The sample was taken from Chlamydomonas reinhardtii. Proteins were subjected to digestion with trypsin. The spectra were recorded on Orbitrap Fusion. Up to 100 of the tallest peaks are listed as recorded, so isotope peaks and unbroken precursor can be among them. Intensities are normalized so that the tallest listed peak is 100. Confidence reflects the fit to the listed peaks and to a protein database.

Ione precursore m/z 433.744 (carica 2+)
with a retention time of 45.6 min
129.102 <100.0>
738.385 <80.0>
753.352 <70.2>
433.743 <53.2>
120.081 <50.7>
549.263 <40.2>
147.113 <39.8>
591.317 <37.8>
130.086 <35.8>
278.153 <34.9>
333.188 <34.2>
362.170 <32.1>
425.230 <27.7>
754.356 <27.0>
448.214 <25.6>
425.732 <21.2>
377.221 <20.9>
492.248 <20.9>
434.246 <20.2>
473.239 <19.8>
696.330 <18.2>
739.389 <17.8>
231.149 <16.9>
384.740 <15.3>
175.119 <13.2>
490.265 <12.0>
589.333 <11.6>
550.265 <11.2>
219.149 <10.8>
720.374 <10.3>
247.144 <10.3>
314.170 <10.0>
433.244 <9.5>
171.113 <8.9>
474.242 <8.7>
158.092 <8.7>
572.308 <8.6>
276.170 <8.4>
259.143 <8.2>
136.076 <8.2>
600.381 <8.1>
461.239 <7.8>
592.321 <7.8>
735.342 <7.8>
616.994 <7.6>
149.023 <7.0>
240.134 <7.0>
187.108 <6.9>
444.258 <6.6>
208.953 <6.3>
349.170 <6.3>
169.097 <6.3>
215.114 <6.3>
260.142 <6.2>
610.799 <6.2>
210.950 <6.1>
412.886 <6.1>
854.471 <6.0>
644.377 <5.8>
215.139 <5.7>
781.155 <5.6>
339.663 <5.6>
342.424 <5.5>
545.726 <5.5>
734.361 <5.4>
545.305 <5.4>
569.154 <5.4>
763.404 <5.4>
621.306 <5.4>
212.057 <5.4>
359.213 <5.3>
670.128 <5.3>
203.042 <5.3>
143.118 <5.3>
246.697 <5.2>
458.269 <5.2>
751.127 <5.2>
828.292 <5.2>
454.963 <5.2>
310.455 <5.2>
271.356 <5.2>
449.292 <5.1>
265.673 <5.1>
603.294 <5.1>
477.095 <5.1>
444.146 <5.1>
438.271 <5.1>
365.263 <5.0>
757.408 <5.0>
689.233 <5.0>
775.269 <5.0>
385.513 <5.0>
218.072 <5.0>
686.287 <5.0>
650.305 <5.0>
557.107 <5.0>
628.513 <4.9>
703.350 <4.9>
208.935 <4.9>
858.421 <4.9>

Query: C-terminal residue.
K, that is, lysine.

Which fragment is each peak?
Imm-F = 120.081 | y1-H2O = 129.102 | y1-NH3 = 130.086 | y1 = 147.113 | b2-NH3 = 259.143 | y2-H2O = 260.142 | b2 = 276.170 | y2 = 278.153 | internal VDV = 314.170 | y3-H2O = 359.213 | internal FVD = 362.170 | y3 = 377.221 | parent-NH3++ = 425.230 | parent-NH3++ isotope = 425.732 | parent++ = 433.743 | parent++ isotope = 434.246 | internal FVDV = 461.239 | b4-NH3 = 473.239 | b4-NH3 isotope = 474.242 | b4 = 490.265 | y4 = 492.248 | b5-NH3 = 572.308 | b5 = 589.333 | y5 = 591.317 | y5 isotope = 592.321 | b6-NH3 = 703.350 | b6 = 720.374 | y6 = 738.385 | y6 isotope = 739.389

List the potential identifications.
KFVDVMK
Confidence: 99%

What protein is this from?
Fructose-bisphosphate aldolase 1, chloroplastic (ALDCHL, Q42690), residues 110 to 116.

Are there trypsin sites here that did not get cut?
Count: 1. Location: after K1.

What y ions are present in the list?
y1, y2, y3, y4, y5 and y6.

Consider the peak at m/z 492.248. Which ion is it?
m/z 492.248 = y4; the last 4 residues (DVMK), charge 1+.